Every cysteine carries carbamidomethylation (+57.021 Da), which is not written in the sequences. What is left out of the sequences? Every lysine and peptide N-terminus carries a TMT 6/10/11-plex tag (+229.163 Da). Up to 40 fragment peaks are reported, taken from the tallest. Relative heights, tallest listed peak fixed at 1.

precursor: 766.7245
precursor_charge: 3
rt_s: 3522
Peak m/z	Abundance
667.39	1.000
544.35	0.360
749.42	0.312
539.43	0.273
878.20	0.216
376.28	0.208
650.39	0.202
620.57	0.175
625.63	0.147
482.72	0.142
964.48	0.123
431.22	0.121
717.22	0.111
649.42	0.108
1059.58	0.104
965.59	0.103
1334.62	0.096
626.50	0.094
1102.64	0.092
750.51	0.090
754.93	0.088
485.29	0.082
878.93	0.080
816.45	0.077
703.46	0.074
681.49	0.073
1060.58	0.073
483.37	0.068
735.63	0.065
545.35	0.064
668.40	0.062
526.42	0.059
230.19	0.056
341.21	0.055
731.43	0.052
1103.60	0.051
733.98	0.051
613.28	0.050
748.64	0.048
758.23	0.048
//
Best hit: ESSPSVQDSTSPGEHPAK
Chance of being right: 0.90
Close rivals: nothing close
Formula: C91[13C]8H158N24[15N]2O36 | Calculated mass: 2297.1541 Da | Explained intensity: 54% | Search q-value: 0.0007 | From protein: Rho GTPase-activating protein 31 (ARHGAP31, Q2M1Z3) | Residues the ladder does not order: E1-S5, Q7-D8, S9-S11, P12-E14, P16-A17
Fragment annotation:
m/z 341.21: y4++
m/z 376.28: y1
m/z 482.72: y7++
m/z 544.35: y3
m/z 545.35: y3 M+1
m/z 620.57: y10++
m/z 667.39: b11++
m/z 681.49: y4
m/z 717.22: b5
m/z 816.45: b6
m/z 878.20: b15++
m/z 964.48: y7
m/z 1059.58: b8
m/z 1060.58: b8 M+1
m/z 1334.62: b11

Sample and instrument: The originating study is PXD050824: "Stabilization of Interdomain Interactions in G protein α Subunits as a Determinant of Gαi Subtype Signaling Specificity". In terms of species, the sample is from Homo sapiens. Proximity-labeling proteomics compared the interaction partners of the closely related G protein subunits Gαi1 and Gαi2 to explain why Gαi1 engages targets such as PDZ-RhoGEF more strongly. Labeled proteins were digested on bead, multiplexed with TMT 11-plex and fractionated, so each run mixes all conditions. On-bead tryptic digestion of proximity-labeled proteins, TMT 11-plex labeling, high-pH reversed-phase fractionation into eight fractions; nanoLC C18 50 cm, Orbitrap Fusion with multinotch SPS-MS3 quantitation. Proteins were cut into peptides with trypsin. Instrument and fragmentation method: Orbitrap Fusion, CID. Expect fragment mass errors of up to 0.5 m/z.